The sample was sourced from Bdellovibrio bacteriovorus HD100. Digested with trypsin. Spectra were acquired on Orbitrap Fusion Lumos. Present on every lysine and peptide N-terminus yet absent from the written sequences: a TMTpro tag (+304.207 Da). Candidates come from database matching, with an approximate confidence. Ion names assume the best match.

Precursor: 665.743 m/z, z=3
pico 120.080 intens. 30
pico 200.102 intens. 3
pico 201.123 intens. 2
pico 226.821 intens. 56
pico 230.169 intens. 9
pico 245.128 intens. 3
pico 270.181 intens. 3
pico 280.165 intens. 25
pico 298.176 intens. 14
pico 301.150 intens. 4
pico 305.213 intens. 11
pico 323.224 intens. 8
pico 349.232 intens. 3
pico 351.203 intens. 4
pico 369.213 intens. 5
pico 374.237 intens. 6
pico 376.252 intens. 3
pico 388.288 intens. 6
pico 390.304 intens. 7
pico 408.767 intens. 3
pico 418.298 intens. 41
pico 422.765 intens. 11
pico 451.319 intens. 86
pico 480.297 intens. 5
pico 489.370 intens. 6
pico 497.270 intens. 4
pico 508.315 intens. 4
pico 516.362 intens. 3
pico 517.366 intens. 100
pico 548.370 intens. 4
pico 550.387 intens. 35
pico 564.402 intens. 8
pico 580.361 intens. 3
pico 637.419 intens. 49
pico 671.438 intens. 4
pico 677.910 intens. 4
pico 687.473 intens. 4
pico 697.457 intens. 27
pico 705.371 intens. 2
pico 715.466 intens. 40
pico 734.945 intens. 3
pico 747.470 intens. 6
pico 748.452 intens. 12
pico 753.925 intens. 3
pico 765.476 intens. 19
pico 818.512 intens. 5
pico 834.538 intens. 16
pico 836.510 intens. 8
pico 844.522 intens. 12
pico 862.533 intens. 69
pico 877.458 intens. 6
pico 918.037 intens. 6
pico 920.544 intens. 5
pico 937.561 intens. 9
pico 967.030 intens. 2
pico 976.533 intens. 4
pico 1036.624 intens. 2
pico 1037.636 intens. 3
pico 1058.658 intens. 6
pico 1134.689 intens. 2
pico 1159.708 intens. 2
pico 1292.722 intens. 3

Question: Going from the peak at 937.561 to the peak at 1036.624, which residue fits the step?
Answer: Delta = 99.063; match: valine (V) (residue mass 99.068).

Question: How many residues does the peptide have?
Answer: It has 13 residues.

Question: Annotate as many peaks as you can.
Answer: 451.319 = y(1) +K | 550.387 = y(2) +V | 637.419 = y(3) +S | 765.476 = y(4) +Q | 836.510 = y(5) +A | 937.561 = y(6) +T | 1036.624 = y(7) +V | 418.298 = b(1) +L | 517.366 = b(2) +V | 715.466 = b(4) +PT | 862.533 = b(5) +F | 1058.658 = b(7) +PV | 1159.708 = b(8) +T | 747.470 = y(4)-H2O | 748.452 = y(4)-NH3 | 374.237 = y(4)-H2O 2+ | 697.457 = b(4)-H2O | 844.522 = b(5)-H2O | 390.304 = a(1) | 489.370 = a(2) | 687.473 = a(4) | 834.538 = a(5) | 200.102 = int. AQ | 201.123 = int. VT | 245.128 = int. FP | 280.165 = int. VPT-H2O | 298.176 = int. VPT | 301.150 = int. TAQ | 369.213 = int. PVTA | 497.270 = int. PVTAQ | 120.080 = imm(F) | 305.213 = cleaved tag | 1037.636 = y(7) isotope

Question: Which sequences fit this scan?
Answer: LVPTFPVTAQSVK - 99%

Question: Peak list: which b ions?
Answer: b1, b2, b4, b5, b7 and b8.

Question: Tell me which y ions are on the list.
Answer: y1, y2, y3, y4, y5, y6 and y7.

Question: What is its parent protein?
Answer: D-ribose periplasmic binding protein (rbsB, Q6MLD7), residues 313 to 325.